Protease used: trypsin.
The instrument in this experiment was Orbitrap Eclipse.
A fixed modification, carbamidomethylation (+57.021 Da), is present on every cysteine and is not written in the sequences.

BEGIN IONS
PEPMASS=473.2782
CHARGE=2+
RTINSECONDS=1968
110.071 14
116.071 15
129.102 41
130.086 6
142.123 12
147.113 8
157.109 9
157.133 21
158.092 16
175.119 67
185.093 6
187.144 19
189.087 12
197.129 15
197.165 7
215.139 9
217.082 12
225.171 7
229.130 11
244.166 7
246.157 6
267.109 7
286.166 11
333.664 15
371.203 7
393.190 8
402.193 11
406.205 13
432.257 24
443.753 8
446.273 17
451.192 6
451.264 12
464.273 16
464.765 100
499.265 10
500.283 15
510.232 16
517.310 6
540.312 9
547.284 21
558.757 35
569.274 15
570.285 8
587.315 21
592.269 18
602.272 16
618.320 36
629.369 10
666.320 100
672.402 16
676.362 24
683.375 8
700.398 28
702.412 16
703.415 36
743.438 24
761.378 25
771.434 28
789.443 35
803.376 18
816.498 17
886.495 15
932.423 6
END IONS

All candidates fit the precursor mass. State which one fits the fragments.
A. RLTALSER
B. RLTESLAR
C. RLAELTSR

Selected: B, RLTESLAR.

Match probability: 99%
Annotated peaks:
  157.109 y1-H2O
  158.092 y1-NH3
  175.119 y1
  229.130 y2-NH3
  246.157 y2
  446.273 y4
  464.273 parent-H2O++
  464.765 parent-NH3++
  500.283 b4
  570.285 b5-NH3
  587.315 b5
  672.402 a6
  676.362 y6
  683.375 b6-NH3
  700.398 b6
  743.438 a7
  771.434 b7
  789.443 y7